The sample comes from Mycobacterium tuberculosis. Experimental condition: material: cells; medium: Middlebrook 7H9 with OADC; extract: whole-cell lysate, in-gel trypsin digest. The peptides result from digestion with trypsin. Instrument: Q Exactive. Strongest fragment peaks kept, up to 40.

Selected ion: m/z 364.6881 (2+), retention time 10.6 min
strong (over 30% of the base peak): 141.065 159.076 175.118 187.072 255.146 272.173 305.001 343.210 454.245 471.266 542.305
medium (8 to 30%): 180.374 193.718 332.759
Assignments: 175.12 y1 +R, 272.17 y2 +P, 343.21 y3 +A, 471.27 y4 +Q, 542.31 y5 +A, 187.07 b2 +GE, 255.15 y2-NH3, 454.25 y4-NH3, 159.08 a2
Match: GEAQAPR
Conf.: 99%
Modifications: none; Mass error: +0.5 ppm; Intensity explained: 74%; Cleavages seen: 5 of 6; Protein: Cytochrome bc1 complex cytochrome c subunit (qcrC, P9WP35); Organism: Mycobacterium tuberculosis; Stretches of unproven order: G1-E2